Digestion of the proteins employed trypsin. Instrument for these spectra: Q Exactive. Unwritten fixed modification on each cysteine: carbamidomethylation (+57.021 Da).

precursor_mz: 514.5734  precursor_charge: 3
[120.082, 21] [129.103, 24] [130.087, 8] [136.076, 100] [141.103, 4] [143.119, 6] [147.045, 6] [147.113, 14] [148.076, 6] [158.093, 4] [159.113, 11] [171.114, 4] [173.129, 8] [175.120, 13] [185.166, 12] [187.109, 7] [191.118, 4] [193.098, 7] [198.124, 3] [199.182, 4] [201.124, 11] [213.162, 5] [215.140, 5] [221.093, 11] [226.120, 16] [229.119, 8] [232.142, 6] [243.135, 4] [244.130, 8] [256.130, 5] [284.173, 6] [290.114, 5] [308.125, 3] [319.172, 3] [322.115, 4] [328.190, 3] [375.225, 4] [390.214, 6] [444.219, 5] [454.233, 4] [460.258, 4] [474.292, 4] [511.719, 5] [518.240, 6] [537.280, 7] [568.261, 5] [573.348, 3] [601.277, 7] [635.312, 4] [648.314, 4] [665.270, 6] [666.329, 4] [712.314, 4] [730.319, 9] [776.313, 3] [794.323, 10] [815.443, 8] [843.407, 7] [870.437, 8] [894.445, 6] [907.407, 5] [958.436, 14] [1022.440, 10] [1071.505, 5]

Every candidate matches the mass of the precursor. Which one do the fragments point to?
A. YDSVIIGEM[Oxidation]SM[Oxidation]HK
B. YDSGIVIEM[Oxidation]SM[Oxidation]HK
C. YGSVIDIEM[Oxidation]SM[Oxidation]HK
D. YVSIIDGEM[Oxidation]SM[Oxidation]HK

Answer: C (YGSVIDIEM[Oxidation]SM[Oxidation]HK). The matched b and y ions number 5 for A, 7 for B, 12 for C and 5 for D.

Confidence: very strong
Ion assignments:
y(1): 147.11
y(2): 284.17
y(4): 518.24
y(5): 665.27
y(6): 794.32
y(7): 907.41
y(8): 1022.44
y(8)^2: 511.72
y(9)^2: 568.26
b(2): 221.09
b(3): 308.13
b(6): 635.31
y(1)-H2O: 129.10
y(1)-NH3: 130.09
y(5)-CH4SO: 601.28
y(6)-CH4SO: 730.32
y(6)-H2O: 776.31
y(7)-CH4SO: 843.41
y(8)-CH4SO: 958.44
b(3)-H2O: 290.11
a(2): 193.10
internal GSV-H2O: 226.12
internal GSV: 244.13
internal VID: 328.19
imm. Y: 136.08